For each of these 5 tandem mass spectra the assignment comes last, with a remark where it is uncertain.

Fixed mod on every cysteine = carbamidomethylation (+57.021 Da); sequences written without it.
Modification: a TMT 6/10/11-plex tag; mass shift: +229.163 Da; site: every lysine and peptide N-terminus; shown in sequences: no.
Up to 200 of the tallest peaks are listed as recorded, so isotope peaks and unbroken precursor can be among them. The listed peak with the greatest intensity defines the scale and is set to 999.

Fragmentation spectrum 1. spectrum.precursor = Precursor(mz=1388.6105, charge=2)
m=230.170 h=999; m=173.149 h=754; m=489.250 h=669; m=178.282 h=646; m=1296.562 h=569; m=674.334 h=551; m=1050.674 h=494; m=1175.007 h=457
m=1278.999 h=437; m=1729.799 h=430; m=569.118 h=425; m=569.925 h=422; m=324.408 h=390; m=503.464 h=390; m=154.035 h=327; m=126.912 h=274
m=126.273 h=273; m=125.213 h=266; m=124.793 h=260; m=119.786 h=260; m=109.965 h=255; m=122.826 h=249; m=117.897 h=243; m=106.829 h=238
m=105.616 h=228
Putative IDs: no peptide assigned

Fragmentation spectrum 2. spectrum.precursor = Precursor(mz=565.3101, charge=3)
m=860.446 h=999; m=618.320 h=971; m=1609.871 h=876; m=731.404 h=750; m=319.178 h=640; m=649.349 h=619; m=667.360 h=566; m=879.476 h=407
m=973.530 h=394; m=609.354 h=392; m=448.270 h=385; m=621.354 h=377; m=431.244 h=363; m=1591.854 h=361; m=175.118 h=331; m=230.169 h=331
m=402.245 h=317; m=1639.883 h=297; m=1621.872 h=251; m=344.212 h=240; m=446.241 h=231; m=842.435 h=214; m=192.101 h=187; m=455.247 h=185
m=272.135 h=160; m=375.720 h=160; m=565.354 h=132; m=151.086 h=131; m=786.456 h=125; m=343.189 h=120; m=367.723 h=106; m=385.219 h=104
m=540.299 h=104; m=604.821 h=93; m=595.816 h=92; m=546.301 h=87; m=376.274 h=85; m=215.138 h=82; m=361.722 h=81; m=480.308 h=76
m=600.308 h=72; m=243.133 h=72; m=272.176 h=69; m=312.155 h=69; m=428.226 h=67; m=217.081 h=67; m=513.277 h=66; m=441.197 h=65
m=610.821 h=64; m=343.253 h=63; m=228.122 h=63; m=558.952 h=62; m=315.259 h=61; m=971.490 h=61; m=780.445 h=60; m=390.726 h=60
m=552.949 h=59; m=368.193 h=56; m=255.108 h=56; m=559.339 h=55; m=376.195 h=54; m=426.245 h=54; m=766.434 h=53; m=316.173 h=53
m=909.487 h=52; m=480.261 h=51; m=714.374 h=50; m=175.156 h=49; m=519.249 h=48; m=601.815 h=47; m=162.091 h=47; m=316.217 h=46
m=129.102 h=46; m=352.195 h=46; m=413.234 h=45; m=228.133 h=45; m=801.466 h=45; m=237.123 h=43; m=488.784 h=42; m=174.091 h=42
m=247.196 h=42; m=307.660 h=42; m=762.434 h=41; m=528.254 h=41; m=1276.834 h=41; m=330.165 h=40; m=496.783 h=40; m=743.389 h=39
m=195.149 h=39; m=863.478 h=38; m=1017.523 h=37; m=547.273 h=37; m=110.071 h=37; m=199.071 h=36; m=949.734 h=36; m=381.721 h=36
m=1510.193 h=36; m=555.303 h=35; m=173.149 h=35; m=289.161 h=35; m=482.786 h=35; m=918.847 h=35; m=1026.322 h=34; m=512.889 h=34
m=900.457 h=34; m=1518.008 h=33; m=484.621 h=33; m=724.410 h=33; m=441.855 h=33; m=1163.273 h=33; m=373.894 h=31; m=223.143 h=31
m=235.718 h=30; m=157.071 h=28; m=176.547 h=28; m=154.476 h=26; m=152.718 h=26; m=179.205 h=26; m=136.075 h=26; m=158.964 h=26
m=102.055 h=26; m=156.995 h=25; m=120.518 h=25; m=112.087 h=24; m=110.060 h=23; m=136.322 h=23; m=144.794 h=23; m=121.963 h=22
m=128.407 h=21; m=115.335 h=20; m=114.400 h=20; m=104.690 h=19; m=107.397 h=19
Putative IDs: no reliable match

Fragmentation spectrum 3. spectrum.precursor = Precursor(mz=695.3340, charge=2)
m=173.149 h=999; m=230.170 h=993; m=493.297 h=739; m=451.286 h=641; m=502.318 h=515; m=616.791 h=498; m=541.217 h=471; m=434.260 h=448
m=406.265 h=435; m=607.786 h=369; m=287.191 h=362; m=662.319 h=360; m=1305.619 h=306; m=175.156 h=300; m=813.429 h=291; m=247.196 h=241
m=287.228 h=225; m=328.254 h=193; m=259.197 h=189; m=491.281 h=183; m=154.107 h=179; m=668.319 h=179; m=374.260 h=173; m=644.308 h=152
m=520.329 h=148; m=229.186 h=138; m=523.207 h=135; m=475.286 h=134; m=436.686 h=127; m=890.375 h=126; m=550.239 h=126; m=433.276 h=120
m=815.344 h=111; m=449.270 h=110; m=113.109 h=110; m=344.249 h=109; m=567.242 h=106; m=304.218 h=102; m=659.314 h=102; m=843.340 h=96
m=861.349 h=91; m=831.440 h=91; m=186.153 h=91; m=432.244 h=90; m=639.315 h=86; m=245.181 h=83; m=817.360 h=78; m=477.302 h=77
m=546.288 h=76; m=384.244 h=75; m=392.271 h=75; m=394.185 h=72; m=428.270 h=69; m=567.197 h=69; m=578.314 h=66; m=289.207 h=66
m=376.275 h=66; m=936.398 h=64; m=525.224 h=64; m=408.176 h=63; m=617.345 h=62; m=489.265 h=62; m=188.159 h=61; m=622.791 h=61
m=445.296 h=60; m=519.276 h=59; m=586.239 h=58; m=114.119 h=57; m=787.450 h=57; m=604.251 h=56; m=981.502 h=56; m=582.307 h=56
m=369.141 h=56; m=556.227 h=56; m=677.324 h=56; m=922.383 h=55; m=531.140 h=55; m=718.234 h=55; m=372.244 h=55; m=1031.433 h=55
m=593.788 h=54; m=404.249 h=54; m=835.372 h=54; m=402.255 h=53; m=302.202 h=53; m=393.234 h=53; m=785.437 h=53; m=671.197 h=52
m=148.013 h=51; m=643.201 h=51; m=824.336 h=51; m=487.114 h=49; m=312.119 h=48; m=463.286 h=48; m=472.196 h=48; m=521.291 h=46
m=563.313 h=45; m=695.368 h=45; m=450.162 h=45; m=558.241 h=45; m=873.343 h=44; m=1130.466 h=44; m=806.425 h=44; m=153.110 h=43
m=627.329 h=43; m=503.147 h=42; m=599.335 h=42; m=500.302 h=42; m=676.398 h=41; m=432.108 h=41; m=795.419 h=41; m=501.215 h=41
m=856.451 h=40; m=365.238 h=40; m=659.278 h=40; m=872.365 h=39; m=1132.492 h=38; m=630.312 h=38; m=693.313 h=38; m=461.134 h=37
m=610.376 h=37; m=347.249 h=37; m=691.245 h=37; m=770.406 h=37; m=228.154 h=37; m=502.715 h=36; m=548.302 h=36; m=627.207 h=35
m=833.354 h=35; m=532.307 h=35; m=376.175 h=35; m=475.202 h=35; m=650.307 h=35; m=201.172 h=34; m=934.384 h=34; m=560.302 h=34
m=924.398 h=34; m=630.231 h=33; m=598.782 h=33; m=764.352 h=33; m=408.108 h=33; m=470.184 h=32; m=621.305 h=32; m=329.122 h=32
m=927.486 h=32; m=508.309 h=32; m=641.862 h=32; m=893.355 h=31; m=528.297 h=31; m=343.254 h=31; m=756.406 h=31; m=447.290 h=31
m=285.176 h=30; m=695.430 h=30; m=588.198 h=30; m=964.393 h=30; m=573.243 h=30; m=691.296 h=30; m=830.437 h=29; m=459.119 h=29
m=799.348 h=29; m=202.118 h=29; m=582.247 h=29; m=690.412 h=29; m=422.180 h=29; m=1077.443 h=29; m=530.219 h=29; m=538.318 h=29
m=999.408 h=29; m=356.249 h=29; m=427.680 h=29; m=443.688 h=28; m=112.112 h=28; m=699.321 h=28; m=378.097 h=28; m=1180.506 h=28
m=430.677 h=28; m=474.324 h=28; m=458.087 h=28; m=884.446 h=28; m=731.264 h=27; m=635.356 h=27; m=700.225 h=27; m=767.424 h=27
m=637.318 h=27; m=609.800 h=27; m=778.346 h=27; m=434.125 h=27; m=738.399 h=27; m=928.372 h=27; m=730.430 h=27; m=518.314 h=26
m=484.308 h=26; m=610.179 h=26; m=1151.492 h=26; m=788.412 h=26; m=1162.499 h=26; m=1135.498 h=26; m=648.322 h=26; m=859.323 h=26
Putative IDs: unassigned

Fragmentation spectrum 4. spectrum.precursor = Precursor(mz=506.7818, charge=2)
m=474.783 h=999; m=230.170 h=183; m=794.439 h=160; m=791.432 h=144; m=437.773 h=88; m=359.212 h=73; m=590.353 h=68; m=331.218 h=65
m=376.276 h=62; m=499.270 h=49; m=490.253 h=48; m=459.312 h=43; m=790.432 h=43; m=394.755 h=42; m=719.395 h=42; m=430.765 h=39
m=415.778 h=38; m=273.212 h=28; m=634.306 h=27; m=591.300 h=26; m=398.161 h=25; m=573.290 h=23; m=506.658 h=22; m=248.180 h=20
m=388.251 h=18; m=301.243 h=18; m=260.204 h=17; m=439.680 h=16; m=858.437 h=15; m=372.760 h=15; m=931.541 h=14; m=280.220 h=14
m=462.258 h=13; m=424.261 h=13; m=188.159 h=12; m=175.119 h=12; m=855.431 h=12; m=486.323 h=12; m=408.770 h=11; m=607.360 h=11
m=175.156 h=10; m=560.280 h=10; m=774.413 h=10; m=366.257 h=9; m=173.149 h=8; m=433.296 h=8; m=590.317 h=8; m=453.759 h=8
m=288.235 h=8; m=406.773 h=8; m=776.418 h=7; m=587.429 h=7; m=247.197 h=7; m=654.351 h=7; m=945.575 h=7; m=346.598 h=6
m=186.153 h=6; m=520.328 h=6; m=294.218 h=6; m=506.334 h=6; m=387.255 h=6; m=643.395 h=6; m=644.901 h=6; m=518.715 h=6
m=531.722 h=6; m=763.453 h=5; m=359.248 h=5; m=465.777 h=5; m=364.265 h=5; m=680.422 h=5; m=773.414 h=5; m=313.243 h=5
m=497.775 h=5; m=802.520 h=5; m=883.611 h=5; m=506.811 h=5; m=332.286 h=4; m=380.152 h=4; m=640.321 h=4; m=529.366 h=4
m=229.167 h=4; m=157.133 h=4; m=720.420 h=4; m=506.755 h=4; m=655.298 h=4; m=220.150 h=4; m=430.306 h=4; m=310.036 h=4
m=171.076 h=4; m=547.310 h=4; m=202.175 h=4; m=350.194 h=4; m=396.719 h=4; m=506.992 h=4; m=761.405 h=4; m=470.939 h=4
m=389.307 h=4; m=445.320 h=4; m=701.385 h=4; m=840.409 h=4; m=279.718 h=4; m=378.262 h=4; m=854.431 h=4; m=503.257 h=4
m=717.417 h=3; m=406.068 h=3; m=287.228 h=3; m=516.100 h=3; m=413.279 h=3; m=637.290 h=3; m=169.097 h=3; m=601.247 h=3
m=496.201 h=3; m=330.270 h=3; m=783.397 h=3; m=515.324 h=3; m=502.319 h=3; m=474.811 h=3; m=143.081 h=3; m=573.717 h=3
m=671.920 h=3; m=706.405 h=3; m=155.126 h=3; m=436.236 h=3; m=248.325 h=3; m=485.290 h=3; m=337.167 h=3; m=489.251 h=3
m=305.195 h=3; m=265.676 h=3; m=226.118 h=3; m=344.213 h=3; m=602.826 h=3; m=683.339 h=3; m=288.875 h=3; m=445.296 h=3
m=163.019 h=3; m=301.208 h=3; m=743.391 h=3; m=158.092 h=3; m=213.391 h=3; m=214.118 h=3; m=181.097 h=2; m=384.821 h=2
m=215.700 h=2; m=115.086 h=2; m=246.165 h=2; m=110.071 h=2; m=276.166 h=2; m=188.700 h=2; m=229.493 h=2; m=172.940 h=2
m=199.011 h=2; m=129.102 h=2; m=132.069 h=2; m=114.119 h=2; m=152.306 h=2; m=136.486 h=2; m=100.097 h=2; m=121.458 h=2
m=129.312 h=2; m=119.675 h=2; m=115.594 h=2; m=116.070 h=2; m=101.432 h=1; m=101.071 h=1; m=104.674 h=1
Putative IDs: unknown

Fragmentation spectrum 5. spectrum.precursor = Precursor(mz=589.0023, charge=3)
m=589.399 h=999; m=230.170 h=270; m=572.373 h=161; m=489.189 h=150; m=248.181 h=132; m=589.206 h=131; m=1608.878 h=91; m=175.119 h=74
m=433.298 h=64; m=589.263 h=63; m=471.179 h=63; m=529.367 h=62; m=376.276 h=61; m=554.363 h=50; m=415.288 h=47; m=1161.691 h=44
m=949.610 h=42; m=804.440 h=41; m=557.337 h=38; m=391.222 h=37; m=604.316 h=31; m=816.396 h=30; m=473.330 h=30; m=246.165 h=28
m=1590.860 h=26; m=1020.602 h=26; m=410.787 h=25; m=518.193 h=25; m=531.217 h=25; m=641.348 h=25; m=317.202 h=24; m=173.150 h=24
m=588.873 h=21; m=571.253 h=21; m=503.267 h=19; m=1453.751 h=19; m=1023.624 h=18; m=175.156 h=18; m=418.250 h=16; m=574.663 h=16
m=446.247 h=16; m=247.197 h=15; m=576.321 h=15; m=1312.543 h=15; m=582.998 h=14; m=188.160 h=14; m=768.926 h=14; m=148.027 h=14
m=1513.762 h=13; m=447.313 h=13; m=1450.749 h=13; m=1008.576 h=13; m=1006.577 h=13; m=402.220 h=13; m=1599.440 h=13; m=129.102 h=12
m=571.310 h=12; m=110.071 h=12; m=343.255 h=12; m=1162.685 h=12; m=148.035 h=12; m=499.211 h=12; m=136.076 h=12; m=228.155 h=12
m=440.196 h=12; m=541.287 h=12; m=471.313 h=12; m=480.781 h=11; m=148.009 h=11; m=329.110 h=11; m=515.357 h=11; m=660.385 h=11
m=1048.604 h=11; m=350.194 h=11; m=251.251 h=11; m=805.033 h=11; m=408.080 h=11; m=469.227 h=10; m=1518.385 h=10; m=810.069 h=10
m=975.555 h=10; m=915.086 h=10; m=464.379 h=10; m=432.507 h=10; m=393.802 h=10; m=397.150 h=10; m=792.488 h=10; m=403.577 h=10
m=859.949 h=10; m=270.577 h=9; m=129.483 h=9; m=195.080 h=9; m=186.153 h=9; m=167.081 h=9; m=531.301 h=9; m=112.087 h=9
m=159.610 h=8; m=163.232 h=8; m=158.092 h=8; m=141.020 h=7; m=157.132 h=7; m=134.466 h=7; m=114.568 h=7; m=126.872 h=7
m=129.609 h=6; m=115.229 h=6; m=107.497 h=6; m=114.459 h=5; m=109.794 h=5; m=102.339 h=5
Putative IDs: unidentified

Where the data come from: In terms of species, the sample is from Mus musculus. Ex vivo enhanced RNA interactome capture (eRIC) was used to define the RNA-bound proteomes of mouse brain, kidney and liver, comparing UV-crosslinked organ cryosections with non-crosslinked controls and with the total proteome input. The digest was prepared with trypsin. Source instrument: Orbitrap Fusion Lumos.